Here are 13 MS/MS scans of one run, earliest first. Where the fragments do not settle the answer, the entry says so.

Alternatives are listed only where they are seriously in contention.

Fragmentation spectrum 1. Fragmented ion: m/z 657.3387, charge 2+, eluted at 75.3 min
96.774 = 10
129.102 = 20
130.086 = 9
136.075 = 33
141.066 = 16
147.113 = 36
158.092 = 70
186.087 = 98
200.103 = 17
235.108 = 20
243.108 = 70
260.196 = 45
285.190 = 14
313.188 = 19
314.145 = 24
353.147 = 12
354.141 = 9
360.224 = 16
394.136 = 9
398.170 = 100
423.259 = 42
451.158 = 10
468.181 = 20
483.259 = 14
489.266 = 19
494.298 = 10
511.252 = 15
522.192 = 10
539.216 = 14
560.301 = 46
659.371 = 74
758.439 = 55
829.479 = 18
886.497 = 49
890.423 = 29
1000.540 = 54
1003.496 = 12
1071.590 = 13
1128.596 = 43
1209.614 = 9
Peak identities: y1 +K at 147.11 | y3 +NV at 360.22 | y4 +E at 489.27 | y5 +A at 560.30 | y6 +V at 659.37 | y7 +V at 758.44 | y8 +A at 829.48 | y9 +G at 886.50 | y10 +N at 1000.54 | y12 +GA at 1128.60 | b2 +NA at 186.09 | b3 +G at 243.11 | b4 +A at 314.15 | y1-H2O at 129.10 | y1-NH3 at 130.09 | b6-NH3 at 468.18 | b7-NH3 at 539.22 | a2 at 158.09 | AGA internal at 200.10
ID: NAGANGAVVAENVK
Assignment confidence: 0.90
Modified residues: none
Precursor mass error: -8.1 ppm
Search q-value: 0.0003
Peptide ends: one end was not made by the enzyme

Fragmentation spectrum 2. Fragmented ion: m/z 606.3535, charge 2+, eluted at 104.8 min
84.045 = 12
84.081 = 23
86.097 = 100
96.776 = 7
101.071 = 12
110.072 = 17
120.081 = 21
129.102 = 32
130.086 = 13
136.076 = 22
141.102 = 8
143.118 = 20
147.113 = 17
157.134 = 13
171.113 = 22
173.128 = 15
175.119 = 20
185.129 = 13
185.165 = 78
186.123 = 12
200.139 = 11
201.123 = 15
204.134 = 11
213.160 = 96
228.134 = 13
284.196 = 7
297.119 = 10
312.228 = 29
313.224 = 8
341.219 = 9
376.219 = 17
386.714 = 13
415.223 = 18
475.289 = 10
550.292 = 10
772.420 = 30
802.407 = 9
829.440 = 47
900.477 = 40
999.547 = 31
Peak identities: nothing assigned
ID: none found

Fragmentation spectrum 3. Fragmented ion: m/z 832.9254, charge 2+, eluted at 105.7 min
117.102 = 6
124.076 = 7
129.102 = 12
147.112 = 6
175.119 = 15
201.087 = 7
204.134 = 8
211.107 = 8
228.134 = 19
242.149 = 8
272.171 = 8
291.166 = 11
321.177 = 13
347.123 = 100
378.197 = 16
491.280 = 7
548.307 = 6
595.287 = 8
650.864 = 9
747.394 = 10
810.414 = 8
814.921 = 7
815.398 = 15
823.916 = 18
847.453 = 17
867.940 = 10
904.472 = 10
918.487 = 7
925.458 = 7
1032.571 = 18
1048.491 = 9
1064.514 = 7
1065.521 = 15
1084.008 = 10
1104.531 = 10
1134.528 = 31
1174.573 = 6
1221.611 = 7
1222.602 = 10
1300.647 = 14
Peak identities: nothing assigned
ID: none found

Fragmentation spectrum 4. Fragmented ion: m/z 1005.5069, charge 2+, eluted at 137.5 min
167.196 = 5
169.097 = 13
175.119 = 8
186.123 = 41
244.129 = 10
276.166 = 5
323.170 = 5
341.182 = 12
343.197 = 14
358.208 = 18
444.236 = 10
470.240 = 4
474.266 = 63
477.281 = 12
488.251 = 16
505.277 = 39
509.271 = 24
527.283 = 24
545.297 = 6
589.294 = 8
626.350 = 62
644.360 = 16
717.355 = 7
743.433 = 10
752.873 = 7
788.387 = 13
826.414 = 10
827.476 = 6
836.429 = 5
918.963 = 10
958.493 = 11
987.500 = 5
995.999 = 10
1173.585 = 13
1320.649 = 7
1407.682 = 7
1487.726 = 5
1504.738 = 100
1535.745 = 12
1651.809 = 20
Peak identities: y1 +R at 175.12 | y2 +T at 276.17 | y4 +PT at 474.27 | y5 +D at 589.29 | y6 +Q at 717.36 | y7 +A at 788.39 | y9 +GL at 958.49 | y11 +SQ at 1173.59 | y12 +F at 1320.65 | y13 +S at 1407.68 | y14 +P at 1504.74 | y14 2+ at 752.87 | y15 +F at 1651.81 | y15 2+ at 826.41 | b3-H2O at 341.18 | b4-H2O at 488.25
ID: ATK[Carboxymethyl]FPSFSQGLAQDPTTR
Assignment confidence: 0.40
Not ruled out: something else 0.60

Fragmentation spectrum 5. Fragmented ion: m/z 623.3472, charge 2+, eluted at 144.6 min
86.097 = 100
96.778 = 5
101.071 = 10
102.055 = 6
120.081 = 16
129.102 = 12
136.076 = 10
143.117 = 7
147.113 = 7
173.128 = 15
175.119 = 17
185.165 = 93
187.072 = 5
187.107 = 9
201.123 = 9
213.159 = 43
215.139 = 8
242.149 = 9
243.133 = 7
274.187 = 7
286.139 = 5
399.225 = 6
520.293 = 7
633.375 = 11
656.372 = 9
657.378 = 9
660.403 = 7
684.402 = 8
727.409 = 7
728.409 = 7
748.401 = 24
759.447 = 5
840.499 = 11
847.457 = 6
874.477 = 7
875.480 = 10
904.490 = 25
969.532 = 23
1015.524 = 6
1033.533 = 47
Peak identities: y1 +R at 175.12 | y2 +V at 274.19 | y4 +M[Oxidation]V at 520.29 | y5 +L at 633.38 | y6 +D at 748.40 | y8 +GV at 904.49 | y9 +E at 1033.53 | b2 +VI at 213.16 | b4 +EG at 399.23 | y6-CH4SO at 684.40 | y9-CH4SO at 969.53 | y9-H2O at 1015.52 | a2 at 185.17 | EG internal at 187.07 | IE-CO internal at 215.14 | IE internal at 243.13 | EGV internal at 286.14 | immonium L/I at 86.10 | immonium E at 102.06
ID: VIEGVDLM[Oxidation]VVR
Assignment confidence: 0.99
Modified residues: oxidation on M8
Precursor mass error: -0.0 ppm
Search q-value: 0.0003
Peptide ends: one end was not made by the enzyme

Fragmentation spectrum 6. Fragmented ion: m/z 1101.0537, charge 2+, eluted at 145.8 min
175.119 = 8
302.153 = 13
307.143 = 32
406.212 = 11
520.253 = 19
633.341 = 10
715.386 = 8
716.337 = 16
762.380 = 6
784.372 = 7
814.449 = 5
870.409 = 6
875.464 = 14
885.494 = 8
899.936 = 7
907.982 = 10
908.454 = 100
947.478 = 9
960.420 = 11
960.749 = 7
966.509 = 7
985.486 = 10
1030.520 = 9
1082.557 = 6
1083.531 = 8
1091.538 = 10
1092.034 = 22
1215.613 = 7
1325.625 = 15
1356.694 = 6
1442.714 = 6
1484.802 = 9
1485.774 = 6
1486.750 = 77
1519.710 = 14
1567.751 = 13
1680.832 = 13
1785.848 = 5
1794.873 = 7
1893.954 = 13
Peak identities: y2 +C[Carbamidomethyl]K at 307.14 | y3 +V at 406.21 | y4 +N at 520.25 | y5 +I at 633.34 | y6 +E at 762.38 | y7 +L at 875.46 | y10 +PQD at 1215.61 | y15 at 1785.85 | b3 +GMI at 302.15 | b9 at 985.49 | b12 +PQD at 1325.63 | b14 +LE at 1567.75 | b14 2+ at 784.37 | b15 +I at 1680.83 | b16 +N at 1794.87 | b17 +V at 1893.95 | b17 2+ at 947.48 | parent-H2O 2+ at 1091.54 | parent-NH3 2+ at 1092.03
ID: GMIIGENNRPQDLEINVC[Carbamidomethyl]K via the M+1 peak
Assignment confidence: 0.99
Modified residues: carbamidomethylation on C18
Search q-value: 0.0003

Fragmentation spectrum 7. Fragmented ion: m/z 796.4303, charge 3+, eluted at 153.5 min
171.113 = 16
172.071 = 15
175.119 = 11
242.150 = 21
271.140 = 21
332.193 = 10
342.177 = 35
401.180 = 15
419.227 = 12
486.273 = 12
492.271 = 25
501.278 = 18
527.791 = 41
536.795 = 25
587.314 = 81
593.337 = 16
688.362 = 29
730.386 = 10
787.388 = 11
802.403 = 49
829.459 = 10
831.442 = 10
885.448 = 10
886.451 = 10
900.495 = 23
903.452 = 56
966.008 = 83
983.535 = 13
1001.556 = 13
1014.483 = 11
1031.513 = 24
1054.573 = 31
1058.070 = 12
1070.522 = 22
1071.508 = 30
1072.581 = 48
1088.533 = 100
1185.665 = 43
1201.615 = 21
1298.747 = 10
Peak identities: y4 at 332.19 | y5 +S at 419.23 | y7 +PA at 587.31 | y8 +T at 688.36 | y9 +N at 802.40 | y10 +T at 903.45 | y11 +Q at 1031.51 | y12 +G at 1088.53 | y13 +I at 1201.62 | b2 +AV at 171.11 | b3 +A at 242.15 | b5 +IM at 486.27 | y10-H2O at 885.45 | y11-NH3 at 1014.48 | y12-H2O at 1070.52 | y12-NH3 at 1071.51 | GQTN internal at 401.18 | y10-H2O isotope at 886.45
ID: AVAIMK[Carboxymethyl]SAATALIGQTNTPASGGAK
Assignment confidence: 0.35
Not ruled out: something else 0.65

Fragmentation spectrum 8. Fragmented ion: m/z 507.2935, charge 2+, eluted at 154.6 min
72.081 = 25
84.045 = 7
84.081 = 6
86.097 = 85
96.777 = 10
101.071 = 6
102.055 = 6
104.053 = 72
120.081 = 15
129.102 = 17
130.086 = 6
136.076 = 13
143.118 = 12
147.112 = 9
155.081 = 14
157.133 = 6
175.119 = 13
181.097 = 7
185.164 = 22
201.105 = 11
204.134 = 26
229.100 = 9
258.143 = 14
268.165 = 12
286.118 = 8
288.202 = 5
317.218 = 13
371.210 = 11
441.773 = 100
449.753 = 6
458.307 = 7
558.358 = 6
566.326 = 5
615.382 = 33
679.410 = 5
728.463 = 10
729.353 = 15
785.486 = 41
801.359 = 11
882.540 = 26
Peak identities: nothing assigned
ID: not identified

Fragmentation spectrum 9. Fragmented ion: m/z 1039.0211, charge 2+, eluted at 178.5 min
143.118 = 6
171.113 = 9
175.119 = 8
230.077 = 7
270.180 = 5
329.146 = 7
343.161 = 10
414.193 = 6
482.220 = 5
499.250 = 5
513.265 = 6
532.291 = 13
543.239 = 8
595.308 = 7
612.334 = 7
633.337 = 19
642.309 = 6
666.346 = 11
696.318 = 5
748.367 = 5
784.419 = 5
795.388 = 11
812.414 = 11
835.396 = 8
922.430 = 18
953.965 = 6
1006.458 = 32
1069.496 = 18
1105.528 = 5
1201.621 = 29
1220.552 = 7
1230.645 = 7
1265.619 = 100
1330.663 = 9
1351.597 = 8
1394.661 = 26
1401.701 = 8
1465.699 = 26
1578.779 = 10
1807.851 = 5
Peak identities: y1 +R at 175.12 | y4 +PM[Oxidation]I at 532.29 | y5 +T at 633.34 | y6 +D at 748.37 | y7 +S at 835.40 | y8 +S at 922.43 | y9 +F at 1069.50 | y11 +PV at 1265.62 | y12 +E at 1394.66 | y13 +A at 1465.70 | y14 +L at 1578.78 | y16 +N[Deamidated]N at 1807.85 | y17 2+ +V at 953.97 | b2 +GI at 171.11 | b3 +V at 270.18 | b5 +N[Deamidated]N at 499.25 | b6 +L at 612.33 | b8 +AE at 812.41 | y11-CH4SO at 1201.62 | y12-CH4SO at 1330.66 | y13-CH4SO at 1401.70 | b5-NH3 at 482.22 | b6-NH3 at 595.31 | b7-NH3 at 666.35 | b8-NH3 at 795.39 | a2 at 143.12 | a8 at 784.42 | N[Deamidated]N internal at 230.08 | VN[Deamidated]N internal at 329.15 | N[Deamidated]NL internal at 343.16
ID: GIVN[Deamidated]NLAEPVFSSDTPM[Oxidation]IR
Assignment confidence: 0.70
Not ruled out: GIVNN[Deamidated]LAEPVFSSDTPM[Oxidation]IR 0.25

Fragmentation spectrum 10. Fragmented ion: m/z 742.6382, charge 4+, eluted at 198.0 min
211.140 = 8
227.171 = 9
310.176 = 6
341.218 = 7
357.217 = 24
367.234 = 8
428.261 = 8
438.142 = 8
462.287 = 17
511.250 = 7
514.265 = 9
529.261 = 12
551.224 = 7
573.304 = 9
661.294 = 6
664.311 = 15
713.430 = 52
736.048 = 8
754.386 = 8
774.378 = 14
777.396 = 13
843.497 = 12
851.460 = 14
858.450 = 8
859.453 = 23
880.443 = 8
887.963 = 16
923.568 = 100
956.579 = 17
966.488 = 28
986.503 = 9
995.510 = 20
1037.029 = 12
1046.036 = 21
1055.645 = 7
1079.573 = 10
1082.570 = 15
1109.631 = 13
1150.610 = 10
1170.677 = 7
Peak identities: y2 +YK at 310.18 | y7 at 851.46 | y8 +N[Deamidated] at 966.49 | y9 +I at 1079.57 | y10 +A at 1150.61 | y13 2+ +DEL at 754.39 | y15 2+ +PL at 859.45 | y15 3+ at 573.30 | y16 2+ +G at 887.96 | y19 2+ +GGT at 995.51 | y20 2+ +T at 1046.04 | b3 +LIN at 341.22 | b5 +YC[Carbamidomethyl] at 664.31 | b6 +L at 777.40 | y19-H2O 2+ at 986.50 | y20-H2O 2+ at 1037.03 | b7-H2O at 858.45 | NYC[Carbamidomethyl] internal at 438.14 | INYC[Carbamidomethyl] internal at 551.22
ID: LINYC[Carbamidomethyl]LVTGGTGPLDELAIN[Deamidated]GQKEVYK via the M+1 peak
Assignment confidence: 0.90
Modified residues: carbamidomethylation on C5 and deamidation on N20

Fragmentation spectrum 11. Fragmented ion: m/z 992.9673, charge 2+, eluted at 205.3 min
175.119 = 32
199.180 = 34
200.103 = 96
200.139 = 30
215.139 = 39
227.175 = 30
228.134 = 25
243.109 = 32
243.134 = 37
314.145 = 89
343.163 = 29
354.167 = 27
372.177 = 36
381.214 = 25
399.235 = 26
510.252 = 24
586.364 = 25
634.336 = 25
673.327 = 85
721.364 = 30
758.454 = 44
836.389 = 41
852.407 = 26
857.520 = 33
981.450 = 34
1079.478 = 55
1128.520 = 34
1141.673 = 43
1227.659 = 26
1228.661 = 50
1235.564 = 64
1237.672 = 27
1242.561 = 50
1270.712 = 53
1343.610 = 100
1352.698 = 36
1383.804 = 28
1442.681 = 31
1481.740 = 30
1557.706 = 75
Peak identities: y3 +SFK at 381.21 | y4 +E at 510.25 | y7 +NDL at 852.41 | y8 +E at 981.45 | y9 +F at 1128.52 | y10 +N at 1242.56 | y11 +T at 1343.61 | y12 +V at 1442.68 | y13 +D at 1557.71 | b2 +AQ at 200.10 | b3 +N at 314.15 | NID internal at 343.16
ID: AQNIDVTNFENDLESFK via the M+1 peak
Assignment confidence: 0.99
Modified residues: none
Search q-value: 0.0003

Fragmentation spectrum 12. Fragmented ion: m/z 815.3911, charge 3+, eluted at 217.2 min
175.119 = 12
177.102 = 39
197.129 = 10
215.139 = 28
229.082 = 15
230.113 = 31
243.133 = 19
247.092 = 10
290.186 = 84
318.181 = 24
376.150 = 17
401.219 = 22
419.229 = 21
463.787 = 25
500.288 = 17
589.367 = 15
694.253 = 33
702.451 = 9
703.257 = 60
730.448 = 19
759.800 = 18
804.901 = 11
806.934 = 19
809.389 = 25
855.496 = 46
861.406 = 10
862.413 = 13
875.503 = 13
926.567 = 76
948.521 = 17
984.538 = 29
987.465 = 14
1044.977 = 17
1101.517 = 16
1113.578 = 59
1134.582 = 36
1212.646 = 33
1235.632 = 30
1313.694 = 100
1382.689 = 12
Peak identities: y7 at 730.45 | y9 +PV at 926.57 | y9 2+ at 463.79 | y15 2+ at 804.90 | y16 2+ +D at 862.41 | y18 2+ +SY at 987.47 | y19 2+ +D at 1044.98 | y20 2+ +L at 1101.52 | b2 +EL at 243.13 | a2 at 215.14 | parent-H2O 3+ at 809.39
ID: ELLDSYDFPGDDIPVVQVSGLK and a calcium ion in place of two protons (+37.947 Da), position not fixed by the fragments
Assignment confidence: 0.40
Not ruled out: something else 0.60

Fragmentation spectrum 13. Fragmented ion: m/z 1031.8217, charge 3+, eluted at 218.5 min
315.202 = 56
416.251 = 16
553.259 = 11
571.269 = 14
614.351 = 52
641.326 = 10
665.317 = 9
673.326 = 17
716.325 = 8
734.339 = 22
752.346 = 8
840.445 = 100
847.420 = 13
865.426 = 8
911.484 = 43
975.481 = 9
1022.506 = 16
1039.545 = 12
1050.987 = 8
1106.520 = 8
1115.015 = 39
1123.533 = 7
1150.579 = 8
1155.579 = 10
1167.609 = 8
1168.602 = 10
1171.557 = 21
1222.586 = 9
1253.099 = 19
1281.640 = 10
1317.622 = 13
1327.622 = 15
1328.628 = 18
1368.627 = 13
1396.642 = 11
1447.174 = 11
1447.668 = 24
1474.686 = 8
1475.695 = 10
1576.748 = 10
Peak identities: y3 +PAK at 315.20 | y4 +T at 416.25 | y6 +PT at 614.35 | y8 +PE at 840.45 | y9 +A at 911.48 | y10 +Q at 1039.55 | y11 +Q at 1167.61 | y12 +C[Carbamidomethyl] at 1327.62 | y13 +F at 1474.69 | y17 2+ at 975.48 | y18 2+ +E[Cation:Na] at 1050.99 | y20 2+ +GA at 1115.02 | y21 2+ +L at 1171.56 | y22 2+ +Y at 1253.10 | y23 2+ +E at 1317.62 | y25 2+ +GT at 1396.64 | y26 2+ +T at 1447.17 | b7 at 752.35 | b8 +L at 865.43 | y10-NH3 at 1022.51 | y11-NH3 at 1150.58 | y20-NH3 2+ at 1106.52 | b6-H2O at 571.27 | b7-H2O at 734.34 | b8-H2O at 847.42 | y11 isotope at 1168.60 | y12 isotope at 1328.63 | y26 2+ isotope at 1447.67 | y13 isotope at 1475.70
ID: SITGTEYLGAEVFQTFC[Carbamidomethyl]QQAPEPTTPAK + a sodium ion in place of a proton (+21.982 Da) (site open)
Assignment confidence: 0.90

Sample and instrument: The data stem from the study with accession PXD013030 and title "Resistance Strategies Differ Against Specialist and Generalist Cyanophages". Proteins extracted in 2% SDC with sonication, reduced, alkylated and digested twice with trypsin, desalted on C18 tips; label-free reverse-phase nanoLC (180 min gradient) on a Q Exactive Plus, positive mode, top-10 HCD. Experimental condition: organism: Synechococcus; treatment: cyanophage infection. Protease for the digest: trypsin. The peptide ions were fragmented by HCD.